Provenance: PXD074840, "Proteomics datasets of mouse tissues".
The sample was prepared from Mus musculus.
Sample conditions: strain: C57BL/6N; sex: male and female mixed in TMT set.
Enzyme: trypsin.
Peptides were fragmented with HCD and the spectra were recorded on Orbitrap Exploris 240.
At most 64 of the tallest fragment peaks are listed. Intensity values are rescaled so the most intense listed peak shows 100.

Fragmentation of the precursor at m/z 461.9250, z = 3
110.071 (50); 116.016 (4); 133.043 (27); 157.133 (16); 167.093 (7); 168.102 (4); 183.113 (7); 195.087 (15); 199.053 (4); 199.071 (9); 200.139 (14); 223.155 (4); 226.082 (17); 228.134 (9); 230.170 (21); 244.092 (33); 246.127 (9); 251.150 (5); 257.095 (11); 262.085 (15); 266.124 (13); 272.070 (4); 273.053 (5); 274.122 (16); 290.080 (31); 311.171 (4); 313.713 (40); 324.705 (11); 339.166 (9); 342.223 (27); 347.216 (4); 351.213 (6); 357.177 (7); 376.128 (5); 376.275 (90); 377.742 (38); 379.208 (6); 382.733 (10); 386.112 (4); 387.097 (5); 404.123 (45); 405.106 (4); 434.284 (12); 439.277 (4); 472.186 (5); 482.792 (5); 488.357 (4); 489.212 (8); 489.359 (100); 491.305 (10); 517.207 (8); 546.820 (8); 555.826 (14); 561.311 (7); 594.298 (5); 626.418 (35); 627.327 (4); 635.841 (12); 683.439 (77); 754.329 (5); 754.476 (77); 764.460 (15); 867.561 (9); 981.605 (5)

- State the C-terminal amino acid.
  Lysine [K].

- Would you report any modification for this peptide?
  The answer is yes: carbamidomethylation on C2 and a TMT 6/10/11-plex tag on K10.

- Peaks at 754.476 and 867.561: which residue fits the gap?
  A residue mass of 113.084, that of leucine or isoleucine (L/I), matches the observed gap of 113.085.

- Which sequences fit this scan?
  LC(cam)ENIAGHLK(tmt) (confidence 99%)

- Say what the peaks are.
    376.275 y1
  489.359 y2
  626.418 y3
  313.713 y3(2+)
  683.439 y4
  342.223 y4(2+)
  754.476 y5
  377.742 y5(2+)
  867.561 y6
  434.284 y6(2+)
  981.605 y7
  491.305 y7(2+)
  555.826 y8(2+)
  635.841 y9(2+)
  274.122 b2
  517.207 b4
  482.792 y7-17(2+)
  546.820 y8-18(2+)
  627.327 y9-17(2+)
  246.127 a2
  489.212 a4
  167.093 internal-GH-28
  195.087 internal-GH
  200.139 internal-NI-28
  223.155 internal-HL-28
  226.082 internal-EN-18
  228.134 internal-NI
  244.092 internal-EN
  251.150 internal-HL
  262.085 internal-C(cam)E-28
  266.124 internal-AGH
  272.070 internal-C(cam)E-18
  290.080 internal-C(cam)E
  339.166 internal-ENI-18
  357.177 internal-ENI
  379.208 internal-IAGH
  386.112 internal-C(cam)EN-18
  404.123 internal-C(cam)EN
  110.071 immonium H
  133.043 immonium C(cam)
  230.170 tag ion

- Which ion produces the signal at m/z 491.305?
  m/z 491.305 = y7(2+); the last 7 residues (NIAGHLK), charge 2+.

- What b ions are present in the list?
  b2 and b4.

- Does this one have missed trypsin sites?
  No missed sites.